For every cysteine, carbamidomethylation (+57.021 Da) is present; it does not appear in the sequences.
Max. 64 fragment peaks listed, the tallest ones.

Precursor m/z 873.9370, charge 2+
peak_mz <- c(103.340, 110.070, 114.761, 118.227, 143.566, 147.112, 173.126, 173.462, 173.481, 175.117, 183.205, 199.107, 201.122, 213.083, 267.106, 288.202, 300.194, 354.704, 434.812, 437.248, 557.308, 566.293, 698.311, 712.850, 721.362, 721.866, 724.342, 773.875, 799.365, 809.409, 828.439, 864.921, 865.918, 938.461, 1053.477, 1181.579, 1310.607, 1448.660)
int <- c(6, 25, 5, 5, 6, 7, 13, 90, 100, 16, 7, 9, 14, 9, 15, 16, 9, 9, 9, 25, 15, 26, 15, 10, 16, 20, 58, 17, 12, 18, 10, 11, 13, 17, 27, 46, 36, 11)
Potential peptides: {"SLVHEKDEAAYSEIR": "almost certain"}
PTMs: none
Chemical formula: C75H119N21O27
Theoretical neutral mass: 1745.8584 Da
Precursor error: +0.6 ppm
Share of listed intensity explained: 50%
Peaks accounted for:
110.070 imm. H
173.126 a2
175.117 y1
201.122 b2
267.106 int HE
288.202 y2
300.194 b3
437.248 b4
566.293 b5
724.342 y12²⁺
773.875 y13²⁺
809.409 b7
864.921 p-H2O²⁺
938.461 b8
1053.477 y9
1181.579 y10
1310.607 y11

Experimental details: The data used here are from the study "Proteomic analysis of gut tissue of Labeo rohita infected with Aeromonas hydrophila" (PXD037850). Derived from Labeo rohita. Recorded for this sample: material: intestine tissue; treatment: vehicle (PBS injection); time: 48 hours post infection. Enzyme: trypsin. MS2 spectra: HCD, acquired on Orbitrap Fusion.